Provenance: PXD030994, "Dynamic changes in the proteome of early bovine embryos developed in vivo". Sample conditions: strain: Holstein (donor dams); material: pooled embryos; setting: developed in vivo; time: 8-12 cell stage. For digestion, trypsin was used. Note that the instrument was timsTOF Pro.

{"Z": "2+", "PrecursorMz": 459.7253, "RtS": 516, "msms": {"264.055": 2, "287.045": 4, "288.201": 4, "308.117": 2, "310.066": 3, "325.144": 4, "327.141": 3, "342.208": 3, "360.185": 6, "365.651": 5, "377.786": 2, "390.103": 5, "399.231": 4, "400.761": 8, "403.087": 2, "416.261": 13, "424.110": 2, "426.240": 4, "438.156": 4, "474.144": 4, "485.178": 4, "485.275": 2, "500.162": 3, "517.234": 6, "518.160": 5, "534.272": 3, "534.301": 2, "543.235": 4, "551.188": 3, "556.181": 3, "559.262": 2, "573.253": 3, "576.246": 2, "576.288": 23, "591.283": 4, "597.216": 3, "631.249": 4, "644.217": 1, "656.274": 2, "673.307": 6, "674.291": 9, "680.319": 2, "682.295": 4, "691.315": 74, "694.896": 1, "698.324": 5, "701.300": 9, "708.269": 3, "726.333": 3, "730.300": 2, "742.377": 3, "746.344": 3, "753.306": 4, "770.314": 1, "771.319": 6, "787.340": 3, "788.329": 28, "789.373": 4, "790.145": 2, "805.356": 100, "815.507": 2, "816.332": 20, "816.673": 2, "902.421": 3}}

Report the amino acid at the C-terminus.
R = arginine.

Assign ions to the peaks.
y6 805.356
y5 691.315
y6-NH3 788.329
y4 576.288
y3 416.261
y5-NH3 674.291
y5-H2O 673.307
NDC[+57.0215]Q internal 518.160
NDC[+57.0215] internal 390.103
b4-H2O 485.178
y3-NH3 399.231
y2 288.201
b3-H2O 325.144
b5 631.249
y6-H2O 787.340
y4-NH3 559.262

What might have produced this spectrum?
LNDC[+57.0215]QIR (prob. 99%)

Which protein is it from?
E3 ubiquitin-protein ligase UHRF (UHRF2, F1MFX7), residues 295 to 301.